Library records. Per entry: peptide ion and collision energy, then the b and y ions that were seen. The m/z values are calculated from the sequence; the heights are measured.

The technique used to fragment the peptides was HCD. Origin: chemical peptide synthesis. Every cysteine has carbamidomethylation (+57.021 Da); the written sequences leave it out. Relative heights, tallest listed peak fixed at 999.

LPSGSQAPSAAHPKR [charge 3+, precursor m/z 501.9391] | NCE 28
175.119 86 y1
211.144 171 b2
269.166 57 y4²⁺
298.176 29 b3
340.204 29 y6²⁺
400.267 314 y3
432.246 314 y8²⁺
467.764 171 y9²⁺
531.794 86 y10²⁺
537.326 143 y4
552.775 114 b12²⁺
575.310 86 y11²⁺
603.821 371 y12²⁺
608.363 57 y5
641.325 57 b7
647.337 999 y13²⁺
665.349 29 b14²⁺
695.863 428 y14²⁺
766.432 57 y7
863.485 342 y8
934.522 86 y9
967.484 29 b11

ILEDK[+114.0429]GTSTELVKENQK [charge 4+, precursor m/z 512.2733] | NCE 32
147.113 230 y1
227.175 330 b2
275.171 40 y2
323.680 60 y5²⁺
356.218 40 b3
373.214 70 y6²⁺
389.214 110 y3
429.756 170 y7²⁺
471.245 60 b4
494.277 130 y8²⁺
518.257 270 y4
525.949 100 y13³⁺
544.801 180 y9²⁺
564.292 160 y14³⁺
588.317 450 y10²⁺
607.306 230 y15³⁺
638.841 200 y11²⁺
645.001 310 y16³⁺
646.352 579 y5
667.352 999 y12²⁺
745.420 390 y6
788.420 150 y13²⁺
845.934 200 y14²⁺
858.504 200 y7
910.455 220 y15²⁺
987.547 100 y8
1175.627 50 y10
1333.696 60 y12

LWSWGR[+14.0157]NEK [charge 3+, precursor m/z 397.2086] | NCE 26
147.113 50 y1
300.171 60 b2
309.172 20 y5²⁺
402.212 160 y6²⁺
445.728 999 y7²⁺
538.767 549 y8²⁺
617.337 240 y5
803.416 100 y6
890.448 100 y7

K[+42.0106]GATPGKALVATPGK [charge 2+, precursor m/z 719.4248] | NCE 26
147.113 90 y1
228.134 110 b2
299.171 260 b3
301.187 999 y3
400.219 280 b4
402.235 150 y4
473.272 70 y5
519.819 130 y11²⁺
569.335 30 b12²⁺
570.343 70 y12²⁺
605.861 20 y13²⁺
634.372 100 y14²⁺
756.461 30 y8
866.509 30 b9
941.578 20 y10
965.578 150 b10
1036.615 120 b11
1038.631 789 y11
1137.663 649 b12
1139.678 90 y12

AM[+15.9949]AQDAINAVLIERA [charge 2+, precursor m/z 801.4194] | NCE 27
219.080 649 b2
246.156 160 y2
290.117 380 b3
375.199 420 y3
418.175 180 b4
488.283 490 y4
533.202 170 b5
592.835 210 y11²⁺
601.367 689 y5
604.240 220 b6
656.865 30 y12²⁺
692.383 80 y13²⁺
700.435 330 y6
717.324 160 b7
756.896 40 b14²⁺
765.901 30 y14²⁺
771.472 290 y7
831.367 50 b8
885.515 999 y8
902.404 90 b9
998.599 609 y9
1001.472 80 b10
1069.636 410 y10
1114.556 60 b11
1184.663 779 y11
1227.640 40 b12
1312.722 250 y12
1383.759 589 y13

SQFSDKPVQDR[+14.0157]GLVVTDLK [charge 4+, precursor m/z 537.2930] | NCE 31
147.113 220 y1
216.098 559 b2
260.197 809 y2
363.166 50 b3
375.224 30 y3
476.271 70 y4
485.284 30 y13³⁺
507.819 40 y9²⁺
527.982 90 y14³⁺
565.332 20 y10²⁺
566.325 40 y15³⁺
575.340 40 y5
595.335 290 y16³⁺
629.362 120 y11²⁺
644.358 999 y17³⁺
727.422 829 y13²⁺
736.878 20 b13²⁺
786.412 60 b14²⁺
791.470 70 y14²⁺
848.983 80 y15²⁺

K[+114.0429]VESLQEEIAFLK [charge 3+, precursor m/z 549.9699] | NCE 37
147.113 519 y1
204.136 80 y3²⁺
260.197 539 y2
342.214 260 b2
400.219 70 b6²⁺
407.265 579 y3
471.256 350 b3
478.302 999 y4
558.288 899 b4
591.386 549 y5
671.372 799 b5
720.429 519 y6
799.431 170 b6
849.472 729 y7
928.473 140 b7
1057.516 80 b8

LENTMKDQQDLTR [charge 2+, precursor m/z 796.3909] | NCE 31
175.119 130 y1
243.134 290 b2
276.167 90 y2
357.177 160 b3
389.251 390 y3
458.225 250 b4
502.262 100 y8²⁺
504.278 110 y4
567.782 110 y9²⁺
589.265 90 b5
602.269 10 b10²⁺
618.306 180 y10²⁺
632.336 160 y5
675.328 999 y11²⁺
717.360 30 b6
739.849 360 y12²⁺
760.395 440 y6
832.387 180 b7
875.422 889 y7
960.445 40 b8
1003.517 829 y8
1088.504 10 b9
1134.557 410 y9
1203.531 130 b10
1235.605 190 y10
1316.615 20 b11
1349.648 170 y11
1417.663 20 b12

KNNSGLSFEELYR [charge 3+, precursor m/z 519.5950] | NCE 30
175.119 230 y1
226.137 20 y3²⁺
243.145 30 b2
251.124 10 b5²⁺
338.182 360 y2
351.182 50 b7²⁺
355.179 10 y5²⁺
357.188 60 b3
428.714 70 y6²⁺
444.220 50 b4
451.266 430 y3
489.238 20 b9²⁺
501.242 240 b5
580.309 999 y4
614.326 320 b6
701.358 360 b7
709.352 929 y5
848.426 120 b8
856.420 270 y6
943.452 140 y7
977.469 30 b9
1106.511 20 b10

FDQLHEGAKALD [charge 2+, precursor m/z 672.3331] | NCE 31
134.045 20 y1
247.129 290 y2
263.103 190 b2
318.166 60 y3
391.161 559 b3
420.714 150 y8²⁺
446.261 130 y4
477.256 70 y9²⁺
504.245 100 b4
513.754 310 b9²⁺
517.298 40 y5
541.285 190 y10²⁺
549.272 999 b10²⁺
574.320 220 y6
598.799 140 y11²⁺
605.814 649 b11²⁺
641.304 260 b5
703.362 230 y7
770.347 240 b6
827.368 80 b7
840.421 500 y8
898.405 360 b8
953.505 150 y9
1026.500 200 b9
1081.564 40 y10
1097.537 100 b10

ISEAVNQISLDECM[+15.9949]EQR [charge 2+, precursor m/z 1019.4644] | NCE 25
175.119 70 y1
201.123 30 b2
303.178 60 y2
330.166 50 b3
401.203 220 b4
432.220 50 y3
500.271 190 b5
579.255 40 y4
614.314 90 b6
739.286 120 y5
742.373 220 b7
769.832 60 y12²⁺
819.367 40 y13²⁺
854.885 50 y14²⁺
855.457 250 b8
868.329 150 y6
919.406 30 y15²⁺
942.489 40 b9
962.922 30 y16²⁺
983.356 360 y7
1055.573 30 b10
1096.440 190 y8
1170.600 30 b11
1183.472 999 y9
1296.556 330 y10
1299.643 20 b12
1424.615 130 y11
1538.657 340 y12
1637.726 60 y13
1708.763 10 y14

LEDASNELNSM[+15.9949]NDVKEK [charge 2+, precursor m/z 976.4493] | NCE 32
147.113 233 y1
243.134 633 b2
276.155 500 y2
358.161 966 b3
404.250 999 y3
429.198 266 b4
503.319 733 y4
516.230 100 b5
618.346 100 y5
630.273 133 b6
732.389 266 y6
759.316 400 b7
762.354 233 y13²⁺
797.872 133 y14²⁺
855.386 566 y15²⁺
872.400 266 b8
879.424 300 y7
966.456 533 y8
986.443 100 b9
1080.499 899 y9
1193.583 533 y10
1322.626 233 y11
1436.669 133 y12
1523.701 100 y13

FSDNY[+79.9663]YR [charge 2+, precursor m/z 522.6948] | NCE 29
175.119 60 y1
235.108 190 b2
338.182 110 y2
350.135 30 b3
405.645 10 y5²⁺
449.161 80 y6²⁺
581.212 150 y3
695.255 400 y4
810.282 879 y5
897.314 999 y6

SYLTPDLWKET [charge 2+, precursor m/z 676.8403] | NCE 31
120.066 50 y1
249.108 20 y2
251.103 999 b2
364.187 330 b3
377.203 310 y3
444.727 230 y7²⁺
465.234 190 b4
495.251 40 y8²⁺
563.282 160 y4
676.366 90 y5
790.398 10 b7
791.393 60 y6
888.446 629 y7
989.494 220 y8
1102.578 110 y9